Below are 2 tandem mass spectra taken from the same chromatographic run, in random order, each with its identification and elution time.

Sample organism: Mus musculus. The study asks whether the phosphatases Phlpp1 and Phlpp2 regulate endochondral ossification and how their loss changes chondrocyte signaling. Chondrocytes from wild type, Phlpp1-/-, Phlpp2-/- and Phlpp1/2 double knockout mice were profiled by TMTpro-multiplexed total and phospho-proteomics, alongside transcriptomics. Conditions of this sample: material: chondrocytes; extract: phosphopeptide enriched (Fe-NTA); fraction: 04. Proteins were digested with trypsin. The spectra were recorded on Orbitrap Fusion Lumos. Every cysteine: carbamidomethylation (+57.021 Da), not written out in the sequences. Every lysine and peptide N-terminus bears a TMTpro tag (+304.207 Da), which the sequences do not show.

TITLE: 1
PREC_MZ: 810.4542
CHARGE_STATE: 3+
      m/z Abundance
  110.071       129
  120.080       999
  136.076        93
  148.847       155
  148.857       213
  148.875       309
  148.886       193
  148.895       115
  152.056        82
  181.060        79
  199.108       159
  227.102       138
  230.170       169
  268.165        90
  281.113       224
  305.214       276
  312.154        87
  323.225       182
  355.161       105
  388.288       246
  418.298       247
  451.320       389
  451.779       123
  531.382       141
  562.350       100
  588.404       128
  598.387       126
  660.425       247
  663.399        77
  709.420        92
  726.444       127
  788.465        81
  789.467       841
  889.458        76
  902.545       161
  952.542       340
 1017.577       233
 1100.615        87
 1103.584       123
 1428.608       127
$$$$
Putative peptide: ILEEIDTM(ox)VLPEQFK
Est. probability: 99%
Fragment annotation:
120.080 → immonium F
199.108 → internal PE-28
227.102 → internal PE
305.214 → cleaved tag
355.161 → internal PEQ
418.298 → b1
451.320 → y1
531.382 → b2
598.387 → y2
660.425 → b3
709.420 → y3-17
726.444 → y3
789.467 → b4
902.545 → b5
952.542 → y5
1017.577 → b6
1100.615 → b7-18
Recorded at 118.9 min

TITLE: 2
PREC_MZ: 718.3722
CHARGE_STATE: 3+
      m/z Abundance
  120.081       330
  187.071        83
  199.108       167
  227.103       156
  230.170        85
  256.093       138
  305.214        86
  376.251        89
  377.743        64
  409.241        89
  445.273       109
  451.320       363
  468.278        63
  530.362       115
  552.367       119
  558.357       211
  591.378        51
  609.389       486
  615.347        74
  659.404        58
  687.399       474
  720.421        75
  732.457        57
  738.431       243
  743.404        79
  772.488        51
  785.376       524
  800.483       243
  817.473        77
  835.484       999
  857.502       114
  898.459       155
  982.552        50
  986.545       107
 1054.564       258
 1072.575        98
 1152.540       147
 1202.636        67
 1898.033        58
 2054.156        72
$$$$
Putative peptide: AS(ph)LEIGESFPEGTK
Est. probability: 99%
Fragment annotation:
120.081 → immonium F
187.071 → internal GE
199.108 → internal PE-28
227.103 → internal PE
305.214 → cleaved tag
376.251 → b1
409.241 → y5-18^2
445.273 → b2-98
451.320 → y1
552.367 → y2
558.357 → b3-98
591.378 → y3-18
609.389 → y3
687.399 → b4-98
720.421 → y4-18
738.431 → y4
785.376 → b4
800.483 → b5-98
817.473 → y5-18
835.484 → y5
857.502 → b6-98
898.459 → b5
982.552 → y6
986.545 → b7-98
Recorded at 94.5 min